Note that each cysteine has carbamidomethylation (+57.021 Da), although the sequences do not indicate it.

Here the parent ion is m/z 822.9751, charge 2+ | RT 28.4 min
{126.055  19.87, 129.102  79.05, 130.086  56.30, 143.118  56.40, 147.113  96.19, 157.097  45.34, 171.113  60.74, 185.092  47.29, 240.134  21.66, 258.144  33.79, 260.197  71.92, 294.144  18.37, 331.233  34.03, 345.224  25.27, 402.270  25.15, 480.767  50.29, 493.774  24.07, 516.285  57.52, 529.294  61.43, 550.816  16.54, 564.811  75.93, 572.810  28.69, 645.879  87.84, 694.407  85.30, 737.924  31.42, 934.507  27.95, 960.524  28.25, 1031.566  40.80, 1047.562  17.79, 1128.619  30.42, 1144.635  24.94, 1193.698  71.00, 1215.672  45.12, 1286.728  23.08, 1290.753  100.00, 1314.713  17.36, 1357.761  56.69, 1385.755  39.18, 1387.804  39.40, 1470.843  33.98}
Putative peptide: AVSPPPSPRASPVAALK (99%)
Mods: none
Chemical formula: C74H125N21O21
Calculated mass: 1643.9359 Da
Error: -0.1 ppm
Intensity explained: 72%
Backbone bonds with an ion: 11 of 16
Residues the ladder does not order: A1-V2, P6-A10
What each peak is: 1290.753 is y13+, 147.113 is y1+, 645.879 is y13++, 694.407 is y14++, 129.102 is y1-H2O+, 260.197 is y2+, 1193.698 is y12+, 171.113 is b2+, 1357.761 is a15+, 143.118 is a2+, 130.086 is y1-NH3+, 480.767 is b10++, 185.092 is internal SP, 157.097 is internal SP-CO, 1387.804 is y14+, 1385.755 is b15+, 331.233 is y3+, 258.144 is b3+, 737.924 is y15++, 572.810 is b12++, 960.524 is b10+, 402.270 is y4+, 1286.728 is a14+, 240.134 is b3-H2O+, 1047.562 is b11+, 1314.713 is b14+

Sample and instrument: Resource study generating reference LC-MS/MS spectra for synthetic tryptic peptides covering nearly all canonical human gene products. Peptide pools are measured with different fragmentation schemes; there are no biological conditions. Experimental condition: run type: standard. MS/MS fragmentation: HCD. No biological sample was used; the peptides were synthesised.